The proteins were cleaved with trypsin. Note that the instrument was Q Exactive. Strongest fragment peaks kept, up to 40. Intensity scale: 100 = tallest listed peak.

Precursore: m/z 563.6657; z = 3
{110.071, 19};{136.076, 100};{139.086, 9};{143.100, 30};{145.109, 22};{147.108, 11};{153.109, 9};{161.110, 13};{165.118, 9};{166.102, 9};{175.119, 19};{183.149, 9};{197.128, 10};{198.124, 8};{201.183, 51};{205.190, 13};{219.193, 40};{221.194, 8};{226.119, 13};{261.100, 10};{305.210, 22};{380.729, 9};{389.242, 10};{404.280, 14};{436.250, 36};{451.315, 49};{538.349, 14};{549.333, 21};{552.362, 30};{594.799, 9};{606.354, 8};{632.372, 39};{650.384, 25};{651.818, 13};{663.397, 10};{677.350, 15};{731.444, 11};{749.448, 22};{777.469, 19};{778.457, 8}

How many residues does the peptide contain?
A total of 9 residues.

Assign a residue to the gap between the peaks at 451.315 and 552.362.
The residue matching the gap of 101.047 is threonine (T), residue mass 101.048.

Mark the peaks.
y1 451.32
y2 552.36
y4 777.47
y4++ 389.24
b1 436.25
b2 549.33
b3 650.38
b4 749.45
y3-NH3 663.40
y4-NH3++ 380.73
b3-H2O 632.37
b4-H2O 731.44
internal-PQ-CO 198.12
internal-PQ 226.12
immonium Y 136.08
intact tag 305.21

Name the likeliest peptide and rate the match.
1) [iTRAQ8plex]-MLTVYPQTK[iTRAQ8plex]: secure, 99%